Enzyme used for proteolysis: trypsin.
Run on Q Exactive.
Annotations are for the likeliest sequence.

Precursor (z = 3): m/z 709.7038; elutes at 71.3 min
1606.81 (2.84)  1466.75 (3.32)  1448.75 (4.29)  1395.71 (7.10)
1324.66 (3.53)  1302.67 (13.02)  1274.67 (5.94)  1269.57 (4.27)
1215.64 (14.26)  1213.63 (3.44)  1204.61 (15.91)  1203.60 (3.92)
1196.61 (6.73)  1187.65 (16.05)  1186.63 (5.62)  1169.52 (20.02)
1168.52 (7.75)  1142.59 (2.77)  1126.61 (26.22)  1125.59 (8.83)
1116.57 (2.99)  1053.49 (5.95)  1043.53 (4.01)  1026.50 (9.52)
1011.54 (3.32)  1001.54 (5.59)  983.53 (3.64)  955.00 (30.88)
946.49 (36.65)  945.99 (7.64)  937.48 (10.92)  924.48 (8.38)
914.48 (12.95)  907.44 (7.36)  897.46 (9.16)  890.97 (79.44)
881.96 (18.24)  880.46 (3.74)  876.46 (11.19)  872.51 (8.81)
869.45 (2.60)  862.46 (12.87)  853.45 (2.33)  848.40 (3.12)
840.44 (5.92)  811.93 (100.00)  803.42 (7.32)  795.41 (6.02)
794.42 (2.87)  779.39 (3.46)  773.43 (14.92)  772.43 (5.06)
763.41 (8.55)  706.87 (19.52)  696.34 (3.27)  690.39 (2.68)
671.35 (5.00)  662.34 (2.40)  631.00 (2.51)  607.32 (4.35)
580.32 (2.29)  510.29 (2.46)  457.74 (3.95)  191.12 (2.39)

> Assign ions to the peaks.
811.93 y15++, 890.97 y17++, 946.49 y18-NH3++, 955.00 y18++, 706.87 y13++, 881.96 y17-H2O++, 914.48 b9+, 862.46 y16++, 1026.50 y9-NH3+, 897.46 b9-NH3+, 763.41 y14++, 945.99 y18-H2O++, 803.42 y15-NH3++, 1395.71 y13-NH3+, 1196.61 b12-NH3+, 840.44 y7-NH3+, 671.35 y12++, 607.32 y11++, 1043.53 y9+, 457.74 y8++, 1324.66 y12-NH3+, 1213.63 b12+, 1142.59 y10+, 662.34 y12-H2O++, 191.12 a2+, 853.45 y16-H2O++

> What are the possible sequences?
AFQGTPLAQAVEGPSENVRR (prob. 99%)